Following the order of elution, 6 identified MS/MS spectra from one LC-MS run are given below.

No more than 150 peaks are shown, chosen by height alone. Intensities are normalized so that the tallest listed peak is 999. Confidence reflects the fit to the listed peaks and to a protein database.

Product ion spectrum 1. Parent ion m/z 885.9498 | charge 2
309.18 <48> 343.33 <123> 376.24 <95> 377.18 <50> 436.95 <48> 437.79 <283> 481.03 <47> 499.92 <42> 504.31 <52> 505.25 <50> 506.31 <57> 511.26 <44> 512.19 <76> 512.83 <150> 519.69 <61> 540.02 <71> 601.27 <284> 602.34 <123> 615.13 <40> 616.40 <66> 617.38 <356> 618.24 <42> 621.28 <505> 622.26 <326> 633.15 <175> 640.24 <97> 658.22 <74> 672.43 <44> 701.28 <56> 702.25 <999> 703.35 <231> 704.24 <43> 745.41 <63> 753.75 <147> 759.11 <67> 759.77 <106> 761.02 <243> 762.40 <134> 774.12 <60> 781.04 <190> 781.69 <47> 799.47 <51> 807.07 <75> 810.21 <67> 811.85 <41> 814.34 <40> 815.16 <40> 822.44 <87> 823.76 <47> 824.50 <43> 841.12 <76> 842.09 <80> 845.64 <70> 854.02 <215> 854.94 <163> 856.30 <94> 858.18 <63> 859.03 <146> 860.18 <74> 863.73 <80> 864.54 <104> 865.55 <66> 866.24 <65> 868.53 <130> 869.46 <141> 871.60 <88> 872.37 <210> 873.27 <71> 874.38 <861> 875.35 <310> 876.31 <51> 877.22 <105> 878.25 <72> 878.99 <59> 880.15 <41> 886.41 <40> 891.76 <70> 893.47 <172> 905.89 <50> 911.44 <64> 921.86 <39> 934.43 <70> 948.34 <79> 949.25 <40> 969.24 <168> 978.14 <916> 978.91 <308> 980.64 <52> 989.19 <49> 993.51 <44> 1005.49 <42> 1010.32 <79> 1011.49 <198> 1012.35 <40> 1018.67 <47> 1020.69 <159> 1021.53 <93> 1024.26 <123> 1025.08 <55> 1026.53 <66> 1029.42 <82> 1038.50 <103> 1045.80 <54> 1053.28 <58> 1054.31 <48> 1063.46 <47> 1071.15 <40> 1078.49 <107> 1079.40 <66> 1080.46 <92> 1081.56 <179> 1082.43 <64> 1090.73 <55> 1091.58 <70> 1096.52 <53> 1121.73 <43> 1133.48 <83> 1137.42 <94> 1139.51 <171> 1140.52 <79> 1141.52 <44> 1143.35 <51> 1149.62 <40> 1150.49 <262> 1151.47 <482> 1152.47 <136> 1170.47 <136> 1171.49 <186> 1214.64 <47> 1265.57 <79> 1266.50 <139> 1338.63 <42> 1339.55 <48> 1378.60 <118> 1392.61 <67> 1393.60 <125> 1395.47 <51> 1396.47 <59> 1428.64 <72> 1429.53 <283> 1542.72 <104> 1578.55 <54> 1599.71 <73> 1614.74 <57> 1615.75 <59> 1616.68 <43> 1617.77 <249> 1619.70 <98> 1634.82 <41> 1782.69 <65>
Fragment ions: 376.24 is y1, 504.31 is y2, 601.27 is y3, 1150.49 is y7, 1265.57 is y8, 633.15 is y8 2+, 1428.64 is y9, 506.31 is b2, 621.28 is b3, 1010.32 is b6, 1170.47 is b7, 1395.47 is b9, 872.37 is y5-NH3, 1133.48 is y7-NH3, 602.34 is y3 13C, 873.27 is y5-NH3 13C
Suggested sequence: [+229.1629]-IYDC[+57.0215]TQC[+57.0215]PQK[+229.1629] (confidence 90%)
Mods: a TMT 6/10/11-plex tag on the N-terminus, carbamidomethylation on C4, carbamidomethylation on C7 and a TMT 6/10/11-plex tag on K10 | Calculated mass: 1769.8846 Da | Bonds covered: 7 of 9 | Protein: Zinc finger protein 521 (ZNF521, Q96K83) | Residues: 1285-1294

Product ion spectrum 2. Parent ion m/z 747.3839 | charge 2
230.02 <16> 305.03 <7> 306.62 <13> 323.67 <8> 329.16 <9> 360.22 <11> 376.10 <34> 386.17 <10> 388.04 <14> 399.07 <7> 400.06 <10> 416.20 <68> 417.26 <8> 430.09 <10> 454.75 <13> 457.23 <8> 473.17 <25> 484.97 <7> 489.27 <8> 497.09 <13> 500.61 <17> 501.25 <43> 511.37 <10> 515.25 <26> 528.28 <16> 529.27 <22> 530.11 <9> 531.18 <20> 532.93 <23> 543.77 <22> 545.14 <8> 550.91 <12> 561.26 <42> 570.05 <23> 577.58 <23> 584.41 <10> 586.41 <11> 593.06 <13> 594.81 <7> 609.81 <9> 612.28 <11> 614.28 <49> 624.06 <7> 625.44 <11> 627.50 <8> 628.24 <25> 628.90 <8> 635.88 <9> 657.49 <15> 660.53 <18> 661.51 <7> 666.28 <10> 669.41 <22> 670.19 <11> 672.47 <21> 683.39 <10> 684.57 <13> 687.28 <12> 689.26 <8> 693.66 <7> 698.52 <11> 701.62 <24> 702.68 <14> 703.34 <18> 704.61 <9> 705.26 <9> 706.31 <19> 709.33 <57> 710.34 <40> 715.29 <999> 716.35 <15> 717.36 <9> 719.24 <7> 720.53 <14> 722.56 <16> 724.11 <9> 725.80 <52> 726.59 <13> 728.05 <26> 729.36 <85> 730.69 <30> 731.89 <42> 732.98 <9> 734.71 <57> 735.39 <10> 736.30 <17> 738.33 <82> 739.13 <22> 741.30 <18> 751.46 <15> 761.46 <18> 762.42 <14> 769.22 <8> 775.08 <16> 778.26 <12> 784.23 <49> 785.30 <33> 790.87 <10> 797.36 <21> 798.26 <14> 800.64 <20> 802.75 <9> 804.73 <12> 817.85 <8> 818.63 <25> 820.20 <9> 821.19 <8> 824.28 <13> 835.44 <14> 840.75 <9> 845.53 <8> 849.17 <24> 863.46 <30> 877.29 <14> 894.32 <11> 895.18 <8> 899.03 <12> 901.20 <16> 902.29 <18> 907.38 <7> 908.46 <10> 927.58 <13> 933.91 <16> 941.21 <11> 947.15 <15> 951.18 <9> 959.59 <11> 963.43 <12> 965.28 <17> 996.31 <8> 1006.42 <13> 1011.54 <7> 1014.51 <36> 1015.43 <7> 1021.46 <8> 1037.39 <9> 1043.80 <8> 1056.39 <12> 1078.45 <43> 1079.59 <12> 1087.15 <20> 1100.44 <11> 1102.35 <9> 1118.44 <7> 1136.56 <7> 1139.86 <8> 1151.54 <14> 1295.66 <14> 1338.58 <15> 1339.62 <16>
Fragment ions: 529.27 is b2, 669.41 is b4-H2O, 501.25 is a2, 738.33 is precursor-H2O 2+, 530.11 is b2 13C
Suggested sequence: [+229.1629]-WISAM[+15.9949]EDQLR (confidence 90%)
Mods: a TMT 6/10/11-plex tag on the N-terminus and oxidation on M5 | Calculated mass: 1492.7547 Da | Bonds covered: 1 of 9 | Protein: Spectrin beta chain, erythrocytic (SPTB, P11277) | Residues: 1394-1403

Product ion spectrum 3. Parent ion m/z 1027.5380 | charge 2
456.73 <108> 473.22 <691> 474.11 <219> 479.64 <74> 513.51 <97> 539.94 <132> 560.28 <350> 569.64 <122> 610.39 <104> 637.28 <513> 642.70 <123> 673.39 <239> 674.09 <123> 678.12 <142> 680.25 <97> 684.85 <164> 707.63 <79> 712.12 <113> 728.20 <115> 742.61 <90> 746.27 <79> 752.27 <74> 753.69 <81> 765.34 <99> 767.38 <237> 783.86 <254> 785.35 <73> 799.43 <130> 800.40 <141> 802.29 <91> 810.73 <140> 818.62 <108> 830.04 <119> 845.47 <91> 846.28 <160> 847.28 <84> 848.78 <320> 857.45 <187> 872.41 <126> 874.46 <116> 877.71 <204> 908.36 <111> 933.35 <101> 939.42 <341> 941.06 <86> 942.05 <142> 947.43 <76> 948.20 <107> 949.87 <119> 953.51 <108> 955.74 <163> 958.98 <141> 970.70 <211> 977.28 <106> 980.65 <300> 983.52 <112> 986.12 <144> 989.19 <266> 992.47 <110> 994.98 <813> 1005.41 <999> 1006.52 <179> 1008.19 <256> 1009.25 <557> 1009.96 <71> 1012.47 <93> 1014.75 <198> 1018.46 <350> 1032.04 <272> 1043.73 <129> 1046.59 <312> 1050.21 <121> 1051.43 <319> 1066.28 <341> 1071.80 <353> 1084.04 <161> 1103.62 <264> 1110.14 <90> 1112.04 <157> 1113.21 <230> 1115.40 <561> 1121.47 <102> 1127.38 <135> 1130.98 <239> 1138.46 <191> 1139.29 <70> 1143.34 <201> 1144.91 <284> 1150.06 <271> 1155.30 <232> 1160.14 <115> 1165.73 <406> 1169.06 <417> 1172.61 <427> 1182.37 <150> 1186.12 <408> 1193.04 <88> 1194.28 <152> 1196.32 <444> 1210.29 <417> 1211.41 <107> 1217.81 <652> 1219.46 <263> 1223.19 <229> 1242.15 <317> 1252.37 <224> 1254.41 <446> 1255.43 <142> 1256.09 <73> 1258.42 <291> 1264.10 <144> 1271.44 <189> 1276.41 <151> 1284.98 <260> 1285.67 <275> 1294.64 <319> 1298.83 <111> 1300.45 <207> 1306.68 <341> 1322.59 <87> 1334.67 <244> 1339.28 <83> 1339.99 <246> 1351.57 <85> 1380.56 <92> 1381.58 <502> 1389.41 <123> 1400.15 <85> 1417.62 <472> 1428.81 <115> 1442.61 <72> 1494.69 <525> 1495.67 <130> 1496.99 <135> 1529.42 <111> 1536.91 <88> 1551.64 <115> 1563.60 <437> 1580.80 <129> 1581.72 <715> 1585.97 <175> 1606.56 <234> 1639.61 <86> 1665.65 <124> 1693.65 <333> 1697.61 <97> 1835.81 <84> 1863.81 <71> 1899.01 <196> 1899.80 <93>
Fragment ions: 473.22 is y2, 560.28 is y3, 673.39 is y4, 802.29 is y5, 939.42 is y6, 1254.41 is y9, 1417.62 is y10, 1580.80 is y11, 1693.65 is y12, 637.28 is b3, 800.40 is b4, 857.45 is b5, 1115.40 is b7, 1381.58 is b9, 1494.69 is b10, 1581.72 is b11, 785.35 is y5-NH3, 1018.46 is precursor-H2O 2+, 474.11 is y2 13C, 1255.43 is y9 13C, 1495.67 is b10 13C
Suggested sequence: [+229.1629]-MLYYGEEHELSPK[+229.1629] (confidence 99%)
Mods: a TMT 6/10/11-plex tag on the N-terminus and a TMT 6/10/11-plex tag on K13 | Calculated mass: 2053.0596 Da | Bonds covered: 10 of 12 | Protein: Laminin subunit alpha-4 (LAMA4, Q16363) | Residues: 402-414

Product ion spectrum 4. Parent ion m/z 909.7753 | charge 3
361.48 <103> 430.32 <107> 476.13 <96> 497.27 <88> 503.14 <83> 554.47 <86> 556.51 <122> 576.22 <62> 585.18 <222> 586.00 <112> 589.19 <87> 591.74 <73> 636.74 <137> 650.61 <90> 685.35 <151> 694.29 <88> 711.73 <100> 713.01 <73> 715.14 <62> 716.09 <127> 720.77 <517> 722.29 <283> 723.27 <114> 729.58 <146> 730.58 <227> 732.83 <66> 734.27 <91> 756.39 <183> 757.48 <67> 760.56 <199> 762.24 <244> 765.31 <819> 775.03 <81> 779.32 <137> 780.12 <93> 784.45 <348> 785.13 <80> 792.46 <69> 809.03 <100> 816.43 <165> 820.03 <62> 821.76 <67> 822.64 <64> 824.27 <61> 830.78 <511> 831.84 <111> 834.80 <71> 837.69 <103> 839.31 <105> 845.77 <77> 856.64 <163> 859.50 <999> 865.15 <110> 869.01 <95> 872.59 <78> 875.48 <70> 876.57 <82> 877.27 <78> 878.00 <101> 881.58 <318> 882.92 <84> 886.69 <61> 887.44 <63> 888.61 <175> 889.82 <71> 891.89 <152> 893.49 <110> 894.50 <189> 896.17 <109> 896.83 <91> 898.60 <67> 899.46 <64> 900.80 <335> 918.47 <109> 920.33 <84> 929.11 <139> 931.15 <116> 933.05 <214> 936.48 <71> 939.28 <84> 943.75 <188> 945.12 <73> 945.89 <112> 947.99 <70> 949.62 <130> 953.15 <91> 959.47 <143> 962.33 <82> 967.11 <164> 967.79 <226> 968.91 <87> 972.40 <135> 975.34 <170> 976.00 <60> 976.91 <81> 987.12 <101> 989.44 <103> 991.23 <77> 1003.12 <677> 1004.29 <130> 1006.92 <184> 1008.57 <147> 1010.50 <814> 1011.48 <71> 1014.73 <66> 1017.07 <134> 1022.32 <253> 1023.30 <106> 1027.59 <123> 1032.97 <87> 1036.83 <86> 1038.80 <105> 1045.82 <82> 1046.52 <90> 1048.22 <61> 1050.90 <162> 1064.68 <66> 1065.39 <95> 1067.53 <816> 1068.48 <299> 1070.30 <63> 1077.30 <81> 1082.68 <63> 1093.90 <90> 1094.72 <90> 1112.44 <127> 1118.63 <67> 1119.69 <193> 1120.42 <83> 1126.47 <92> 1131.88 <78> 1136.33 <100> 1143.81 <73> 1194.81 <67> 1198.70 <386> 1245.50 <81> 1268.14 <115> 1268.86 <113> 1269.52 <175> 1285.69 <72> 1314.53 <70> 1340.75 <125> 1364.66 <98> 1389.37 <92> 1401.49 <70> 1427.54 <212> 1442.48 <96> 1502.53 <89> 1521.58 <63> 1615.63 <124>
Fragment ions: 784.45 is y7, 1010.50 is y9, 1067.53 is y10, 1198.70 is y11, 1269.52 is y12, 1340.75 is y13, 976.91 is y19 2+, 1126.47 is y22 2+, 476.13 is b2, 975.34 is b7, 1112.44 is b8, 694.29 is b11 2+, 765.31 is b13 2+, 830.78 is b14 2+, 859.50 is b15 2+, 972.40 is b17 2+, 720.77 is b12-H2O 2+, 1011.48 is y9 13C, 1068.48 is y10 13C
Suggested sequence: [+229.1629]-MDGLEEAHGMSAAMGPEPVVQSVR (confidence 98%)
Mods: a TMT 6/10/11-plex tag on the N-terminus | Calculated mass: 2726.3029 Da | Bonds covered: 10 of 23 | Protein: Inter-alpha-trypsin inhibitor heavy chain H5 (ITIH5, Q86UX2) | Residues: 630-653

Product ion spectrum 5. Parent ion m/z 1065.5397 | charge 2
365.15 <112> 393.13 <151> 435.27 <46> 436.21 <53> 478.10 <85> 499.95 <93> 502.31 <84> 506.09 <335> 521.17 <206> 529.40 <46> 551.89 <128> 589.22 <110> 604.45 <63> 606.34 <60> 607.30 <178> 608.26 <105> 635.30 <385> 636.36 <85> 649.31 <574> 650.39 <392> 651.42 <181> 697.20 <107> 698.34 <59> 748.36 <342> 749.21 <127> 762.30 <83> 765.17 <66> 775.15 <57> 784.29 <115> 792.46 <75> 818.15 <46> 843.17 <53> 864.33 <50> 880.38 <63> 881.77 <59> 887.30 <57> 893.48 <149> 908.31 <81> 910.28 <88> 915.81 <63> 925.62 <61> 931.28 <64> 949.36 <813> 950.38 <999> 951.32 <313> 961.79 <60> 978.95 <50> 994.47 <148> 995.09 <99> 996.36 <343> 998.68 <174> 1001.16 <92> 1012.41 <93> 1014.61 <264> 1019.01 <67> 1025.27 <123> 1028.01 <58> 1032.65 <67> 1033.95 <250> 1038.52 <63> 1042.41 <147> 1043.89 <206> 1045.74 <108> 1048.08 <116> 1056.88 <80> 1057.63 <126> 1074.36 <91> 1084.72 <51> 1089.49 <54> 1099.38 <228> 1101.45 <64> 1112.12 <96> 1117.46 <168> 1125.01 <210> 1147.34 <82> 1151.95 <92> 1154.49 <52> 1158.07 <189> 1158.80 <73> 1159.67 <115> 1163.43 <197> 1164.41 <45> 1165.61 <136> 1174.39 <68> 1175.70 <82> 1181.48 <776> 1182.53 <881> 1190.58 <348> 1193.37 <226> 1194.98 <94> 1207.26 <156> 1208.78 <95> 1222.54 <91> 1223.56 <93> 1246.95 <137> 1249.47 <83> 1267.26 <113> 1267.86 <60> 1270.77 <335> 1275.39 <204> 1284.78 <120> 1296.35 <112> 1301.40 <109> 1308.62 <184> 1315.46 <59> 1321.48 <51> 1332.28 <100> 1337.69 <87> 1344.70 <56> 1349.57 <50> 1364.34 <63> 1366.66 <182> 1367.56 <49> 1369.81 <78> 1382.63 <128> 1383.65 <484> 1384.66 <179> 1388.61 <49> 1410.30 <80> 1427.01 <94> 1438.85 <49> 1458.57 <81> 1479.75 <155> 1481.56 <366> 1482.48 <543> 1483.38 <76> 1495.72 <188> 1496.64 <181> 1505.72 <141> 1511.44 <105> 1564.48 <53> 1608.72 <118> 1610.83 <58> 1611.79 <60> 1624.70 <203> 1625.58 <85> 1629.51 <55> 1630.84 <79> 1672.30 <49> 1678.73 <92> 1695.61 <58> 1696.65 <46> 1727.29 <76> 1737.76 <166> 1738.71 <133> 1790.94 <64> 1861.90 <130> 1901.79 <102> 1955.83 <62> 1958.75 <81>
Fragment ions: 435.27 is y3, 649.31 is y5, 949.36 is y8, 1222.54 is y11, 1382.63 is y12, 1495.72 is y13, 1624.70 is y14, 1737.76 is y15, 393.13 is b1, 506.09 is b2, 635.30 is b3, 748.36 is b4, 908.31 is b5, 1181.48 is b8, 1366.66 is b10, 1481.56 is b11, 1695.61 is b13, 1955.83 is b15, 1117.46 is y10-H2O, 1163.43 is b8-H2O, 1349.57 is b10-NH3, 1678.73 is b13-NH3, 365.15 is a1, 607.30 is a3, 880.38 is a5, 1038.52 is a7, 636.36 is b3 13C, 749.21 is b4 13C, 1164.41 is b8-H2O 13C, 1367.56 is b10 13C, 1496.64 is y13 13C, 1625.58 is y14 13C, 1696.65 is b13 13C, 1738.71 is y15 13C
Suggested sequence: [+229.1629]-YLEIC[+57.0215]SADGQDTLFLR (confidence 99%)
Mods: a TMT 6/10/11-plex tag on the N-terminus and carbamidomethylation on C5 | Calculated mass: 2129.0666 Da | Bonds covered: 10 of 15 | Protein: Alpha-1-syntrophin (SNTA1, Q13424) | Residues: 235-250

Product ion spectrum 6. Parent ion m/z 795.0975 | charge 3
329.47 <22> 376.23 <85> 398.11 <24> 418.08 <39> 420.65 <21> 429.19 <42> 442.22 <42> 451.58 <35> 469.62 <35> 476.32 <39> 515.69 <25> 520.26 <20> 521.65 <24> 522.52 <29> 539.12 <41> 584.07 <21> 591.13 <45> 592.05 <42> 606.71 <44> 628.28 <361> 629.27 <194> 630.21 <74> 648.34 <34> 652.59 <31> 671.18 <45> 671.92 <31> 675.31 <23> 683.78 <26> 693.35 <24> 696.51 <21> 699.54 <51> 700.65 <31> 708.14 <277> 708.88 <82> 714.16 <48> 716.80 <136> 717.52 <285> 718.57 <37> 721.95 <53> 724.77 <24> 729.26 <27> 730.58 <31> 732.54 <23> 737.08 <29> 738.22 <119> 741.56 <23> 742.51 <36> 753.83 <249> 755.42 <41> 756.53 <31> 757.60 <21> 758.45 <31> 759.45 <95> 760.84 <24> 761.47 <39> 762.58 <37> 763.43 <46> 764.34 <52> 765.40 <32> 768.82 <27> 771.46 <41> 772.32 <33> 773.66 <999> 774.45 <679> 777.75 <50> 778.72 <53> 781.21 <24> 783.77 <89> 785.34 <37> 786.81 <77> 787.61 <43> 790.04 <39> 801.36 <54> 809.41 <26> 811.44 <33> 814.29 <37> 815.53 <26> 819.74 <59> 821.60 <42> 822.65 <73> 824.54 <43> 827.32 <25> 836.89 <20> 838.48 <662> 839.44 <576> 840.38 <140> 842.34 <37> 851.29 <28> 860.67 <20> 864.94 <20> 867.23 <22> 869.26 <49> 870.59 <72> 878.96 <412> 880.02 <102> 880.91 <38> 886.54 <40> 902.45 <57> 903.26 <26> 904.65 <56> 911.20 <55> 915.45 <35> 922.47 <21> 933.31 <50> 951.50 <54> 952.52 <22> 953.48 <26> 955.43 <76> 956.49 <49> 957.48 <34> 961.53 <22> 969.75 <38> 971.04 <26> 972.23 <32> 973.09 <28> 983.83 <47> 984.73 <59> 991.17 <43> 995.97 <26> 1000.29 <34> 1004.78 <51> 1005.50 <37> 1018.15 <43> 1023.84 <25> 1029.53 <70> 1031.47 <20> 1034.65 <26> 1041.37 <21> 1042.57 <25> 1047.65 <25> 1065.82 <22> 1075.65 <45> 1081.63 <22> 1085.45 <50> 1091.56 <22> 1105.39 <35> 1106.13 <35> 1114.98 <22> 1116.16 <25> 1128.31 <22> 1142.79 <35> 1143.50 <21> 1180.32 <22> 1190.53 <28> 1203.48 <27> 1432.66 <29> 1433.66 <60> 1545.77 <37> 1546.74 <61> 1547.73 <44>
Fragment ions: 418.08 is y3, 628.28 is y5, 838.48 is y7, 951.50 is y8, 442.22 is b2, 755.42 is b5, 842.34 is b6, 955.43 is b7, 1042.57 is b8, 1432.66 is b11, 716.80 is b11 2+, 1545.77 is b12, 773.66 is b12 2+, 878.96 is b14 2+, 708.14 is b11-H2O 2+, 629.27 is y5 13C, 952.52 is y8 13C, 956.49 is b7 13C
Suggested sequence: [+229.1629]-VLSPESLSC[+57.0215]TEIPIPLNER (confidence 99%)
Mods: a TMT 6/10/11-plex tag on the N-terminus and carbamidomethylation on C9 | Calculated mass: 2382.2668 Da | Bonds covered: 9 of 18 | Protein: Junctional cadherin 5-associated protein (JCAD, Q9P266) | Residues: 235-253

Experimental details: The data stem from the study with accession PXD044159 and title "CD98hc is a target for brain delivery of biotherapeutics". The material is from Homo sapiens. Cleavage enzyme: trypsin. The measurements used Orbitrap Fusion as the mass spectrometer and CID for fragmentation. Fragment tolerance: 0.5 m/z.